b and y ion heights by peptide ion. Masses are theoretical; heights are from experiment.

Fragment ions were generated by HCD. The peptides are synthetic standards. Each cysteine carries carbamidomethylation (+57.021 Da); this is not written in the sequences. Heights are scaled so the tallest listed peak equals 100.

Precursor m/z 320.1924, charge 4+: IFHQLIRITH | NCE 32
156.077 100 y1
339.870 64 y8^3
376.742 12 y6^2
440.772 16 y7^2
509.301 17 y8^2
526.310 11 y4
639.394 20 y5
752.478 23 y6
880.536 17 y7

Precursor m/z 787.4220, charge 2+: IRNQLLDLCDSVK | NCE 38
147.113 41 y1
246.181 15 y2
270.192 6 b2
333.213 21 y3
369.735 2 b6^2
384.235 8 b3
427.248 12 b7^2
448.240 9 y4
483.790 3 b8^2
512.294 11 b4
563.805 1 b9^2
608.271 7 y5
621.319 1 b10^2
625.378 20 b5
721.355 12 y6
730.880 1 y12^2
738.462 23 b6
836.382 5 y7
853.489 100 b7
949.466 4 y8
966.573 26 b8
1062.550 3 y9
1126.604 5 b9
1241.631 39 b10
1304.651 2 y11
1328.663 14 b11
1427.731 4 b12

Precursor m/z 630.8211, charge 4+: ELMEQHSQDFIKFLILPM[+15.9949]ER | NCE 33
175.119 7 y1
243.134 15 b2
274.628 27 y4^2
304.162 4 y2
331.171 4 y5^2
374.174 1 b3
451.197 4 y3
548.250 100 y4
581.836 4 y9^2
661.334 26 y5
673.356 2 y16^3
711.913 2 y11^2
716.370 3 y17^3
743.853 3 b12^2
760.050 9 y18^3
774.418 22 y6
833.455 2 y13^2
876.971 4 y14^2
887.502 12 y7
945.501 4 y15^2
1034.570 12 y8
1162.665 2 y9
1245.521 1 b10
1358.604 4 b11

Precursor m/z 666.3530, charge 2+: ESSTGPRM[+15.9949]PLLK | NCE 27
147.113 100 y1
217.082 10 b2
260.197 74 y2
358.172 5 b7^2
405.162 4 b4
431.690 20 b8^2
462.183 5 b5
464.276 10 y8^2
470.334 31 y4
480.216 5 b9^2
514.800 14 y9^2
536.758 60 b10^2
558.316 28 y10^2
593.300 42 b11^2
601.832 58 y11^2
617.369 5 y5
715.337 12 b7
862.372 31 b8
870.523 13 y7
927.544 16 y8
1072.509 63 b10
1115.624 7 y10
1185.593 87 b11

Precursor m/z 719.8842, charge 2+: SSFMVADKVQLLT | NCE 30
120.066 15 y1
175.071 12 b2
233.150 41 y2
322.140 100 b3
346.234 3 y3
433.707 5 b8^2
453.180 55 b4
474.292 5 y4
483.242 8 b9^2
547.271 20 b10^2
552.249 34 b5
573.361 5 y5
603.813 11 b11^2
623.286 9 b6
660.355 4 b12^2
701.456 6 y6
738.313 10 b7
816.483 13 y7
866.408 14 b8
887.520 43 y8
965.476 38 b9
986.588 25 y9
1093.535 68 b10
1117.629 10 y10
1206.619 46 b11

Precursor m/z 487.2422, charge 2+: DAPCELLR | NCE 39
175.119 22 y1
187.071 8 b2
288.203 6 y2
345.684 2 y5^2
394.210 27 y6^2
401.287 16 y3
530.330 33 y4
690.360 100 y5
787.413 46 y6

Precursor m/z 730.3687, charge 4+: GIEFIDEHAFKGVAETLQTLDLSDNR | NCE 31
171.113 30 b2
175.119 6 y1
289.162 38 y2
300.155 18 b3
302.656 3 y5^2
404.189 13 y3
416.712 3 y7^2
447.224 8 b4
467.235 2 y8^2
491.221 53 y4
531.265 3 y9^2
560.308 5 b5
582.290 3 b16^3
604.305 41 y5
672.833 3 b12^2
675.335 3 b6
696.353 4 b19^3
702.852 1 y12^2
719.332 100 y6
722.367 3 b13^2
757.886 3 b14^2
816.415 2 y15^2
822.407 7 b15^2
832.416 29 y7
872.931 19 b16^2
915.452 7 b25^3
929.473 13 b17^2
933.464 37 y8
941.436 4 b8
993.502 7 b18^2
1012.473 3 b9
1044.026 3 b19^2
1061.522 9 y9
1159.542 10 b10

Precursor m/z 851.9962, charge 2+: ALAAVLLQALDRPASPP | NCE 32
116.071 5 y1
185.128 8 b2
213.123 100 y2
256.166 18 b3
300.155 8 y3
327.203 30 b4
426.271 30 b5
468.245 6 y5
539.355 21 b6
624.346 16 y6
652.439 7 b7
739.373 17 y7
852.457 23 y8
923.495 33 y9
1051.553 37 y10
1164.637 32 y11
1235.747 19 b12
1277.721 28 y12
1376.790 6 y13
1403.837 6 b14
1490.869 41 b15

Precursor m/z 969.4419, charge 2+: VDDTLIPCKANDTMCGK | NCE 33
204.134 3 y2
330.130 5 b3
364.165 12 y3
431.177 21 b4
544.261 26 b5
596.253 9 y5
641.273 16 y11^2
657.345 3 b6
825.323 10 y7
896.360 9 y8
1281.538 100 y11
1394.623 4 y12

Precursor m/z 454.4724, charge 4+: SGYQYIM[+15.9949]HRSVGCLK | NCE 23
145.061 32 b2
147.113 9 y1
260.197 2 y2
308.124 7 b3
368.520 1 y9^3
406.214 2 y10^3
410.229 4 y7^2
436.183 29 b4
460.569 19 y11^3
477.249 4 y4
478.758 19 y8^2
503.255 30 y12^3
552.276 43 y9^2
557.610 86 y13^3
576.617 100 y14^3
599.246 8 b5
608.818 49 y10^2
663.349 2 y6
690.350 70 y11^2
754.379 25 y12^2
778.343 2 b13^2

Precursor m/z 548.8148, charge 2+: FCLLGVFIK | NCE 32
147.113 19 y1
260.197 12 y2
308.106 69 b2
407.265 24 y3
421.190 18 b3
475.281 6 y8^2
506.334 4 y4
534.274 1 b4
563.355 44 y5
676.439 57 y6
690.364 5 b6
789.523 100 y7
837.433 1 b7
949.554 27 y8